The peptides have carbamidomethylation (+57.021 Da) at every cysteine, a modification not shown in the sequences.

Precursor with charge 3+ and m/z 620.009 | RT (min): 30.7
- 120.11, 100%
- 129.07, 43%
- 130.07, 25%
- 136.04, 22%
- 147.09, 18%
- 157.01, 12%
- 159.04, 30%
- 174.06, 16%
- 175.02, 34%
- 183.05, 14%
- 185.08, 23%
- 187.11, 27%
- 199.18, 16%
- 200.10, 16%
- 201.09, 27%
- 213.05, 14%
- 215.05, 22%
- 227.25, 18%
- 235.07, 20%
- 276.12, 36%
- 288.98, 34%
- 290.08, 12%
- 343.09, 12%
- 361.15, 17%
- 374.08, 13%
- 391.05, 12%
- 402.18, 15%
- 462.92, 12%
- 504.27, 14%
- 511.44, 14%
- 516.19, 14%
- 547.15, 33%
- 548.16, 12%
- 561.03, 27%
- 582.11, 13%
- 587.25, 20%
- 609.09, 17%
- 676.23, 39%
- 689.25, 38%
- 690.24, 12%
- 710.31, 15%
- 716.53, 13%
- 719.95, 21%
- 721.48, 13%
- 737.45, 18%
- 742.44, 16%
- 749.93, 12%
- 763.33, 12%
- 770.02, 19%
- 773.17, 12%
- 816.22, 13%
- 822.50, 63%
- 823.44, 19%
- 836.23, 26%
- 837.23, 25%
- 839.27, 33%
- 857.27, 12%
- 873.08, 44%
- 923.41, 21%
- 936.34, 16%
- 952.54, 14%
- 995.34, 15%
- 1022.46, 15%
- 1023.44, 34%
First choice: LTVVRPAWVFAAWADR
Estimated probability: 99%
Molecular formula: C89H132N24O20; Share of listed intensity explained: 40%; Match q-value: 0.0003
Assignments:
120.11 → immonium F
157.01 → y1-H2O
159.04 → immonium W
175.02 → y1
187.11 → a2
215.05 → b2
290.08 → y2
343.09 → y3-H2O
361.15 → y3
547.15 → y4
548.16 → y4 M+1
689.25 → y6
690.24 → y6 M+1
737.45 → b7
773.17 → y13^2
822.50 → y14^2
836.23 → y7
873.08 → y15^2
923.41 → b8
1022.46 → b9

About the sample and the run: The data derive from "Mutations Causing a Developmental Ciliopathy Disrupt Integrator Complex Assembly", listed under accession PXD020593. The study covers Drosophila melanogaster and Homo sapiens. Experimental condition: strain: S2. The digest was prepared with trypsin. The mass spectrometer used for acquisition was Orbitrap Fusion. Fragments were measured at unit resolution, so match them within 0.5 m/z.